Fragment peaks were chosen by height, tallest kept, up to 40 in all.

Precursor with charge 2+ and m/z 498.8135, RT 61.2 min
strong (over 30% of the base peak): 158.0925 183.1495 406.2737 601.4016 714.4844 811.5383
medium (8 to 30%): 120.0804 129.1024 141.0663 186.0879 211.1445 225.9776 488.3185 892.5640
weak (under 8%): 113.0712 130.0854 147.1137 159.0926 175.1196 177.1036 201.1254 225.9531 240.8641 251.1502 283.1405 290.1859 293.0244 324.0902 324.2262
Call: NAPLLSLLR
How sure: 99%
Modifications: none
Calculated mass: 995.6128 Da
Matched intensity: 80%
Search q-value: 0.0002
Annotation: 158.0925: a2+ | 175.1196: y1+ | 183.1495: internal-PL-CO | 186.0879: b2+ | 201.1254: internal-LS | 211.1445: internal-PL | 283.1405: b3+ | 324.2262: internal-PLL | 406.2737: y7++ | 488.3185: y4+ | 601.4016: y5+ | 714.4844: y6+ | 811.5383: y7+

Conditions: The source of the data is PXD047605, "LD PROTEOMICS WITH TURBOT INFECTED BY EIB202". The origin of the sample is Scophthalmus maximus. The protein sample was treated with trypsin for digestion. Precursors were fragmented using HCD; instrument: Q Exactive HF.